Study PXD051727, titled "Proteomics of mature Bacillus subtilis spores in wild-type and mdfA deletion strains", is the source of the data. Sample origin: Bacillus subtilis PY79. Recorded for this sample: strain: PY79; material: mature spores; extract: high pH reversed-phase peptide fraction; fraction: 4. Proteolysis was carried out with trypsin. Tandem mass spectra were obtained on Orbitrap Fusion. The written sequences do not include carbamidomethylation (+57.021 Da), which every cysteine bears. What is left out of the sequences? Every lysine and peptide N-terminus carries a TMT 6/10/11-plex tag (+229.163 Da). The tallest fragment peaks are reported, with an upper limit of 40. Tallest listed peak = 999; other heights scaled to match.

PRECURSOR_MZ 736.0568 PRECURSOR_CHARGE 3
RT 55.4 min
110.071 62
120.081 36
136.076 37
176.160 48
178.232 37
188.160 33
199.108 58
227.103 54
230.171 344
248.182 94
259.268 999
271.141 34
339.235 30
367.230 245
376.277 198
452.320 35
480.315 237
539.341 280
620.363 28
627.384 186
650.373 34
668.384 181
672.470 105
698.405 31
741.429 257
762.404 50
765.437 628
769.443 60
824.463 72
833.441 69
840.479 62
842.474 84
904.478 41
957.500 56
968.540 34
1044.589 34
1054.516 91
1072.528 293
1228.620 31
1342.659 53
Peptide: HIFNTN(+0.98)DVGNVPEYK (99%)
Modified residues: deamidation on N6 | Molecular formula: C94[13C]8H154N22[15N]2O30 | Calculated monoisotopic mass: 2205.1472 Da | Error: +0.6 ppm | Matched intensity: 68% | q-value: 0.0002 | Protein's organism: Bacillus subtilis | Precursor neutral mass: 2205.149 Da | Residues the ladder does not order: V8-G9
Peak identities:
* 110.071 = H immonium
* 120.081 = F immonium
* 136.076 = Y immonium
* 199.108 = internal-PE-28
* 227.103 = internal-PE
* 230.171 = whole tag
* 271.141 = internal-VGN
* 339.235 = a1
* 367.230 = b1
* 376.277 = y1
* 452.320 = a2
* 480.315 = b2
* 539.341 = y2
* 627.384 = b3
* 650.373 = y3-18
* 668.384 = y3
* 741.429 = b4
* 765.437 = y4
* 824.463 = b5-18
* 842.474 = b5
* 957.500 = b6
* 1054.516 = b7-18
* 1072.528 = b7
* 1228.620 = b9
* 1342.659 = b10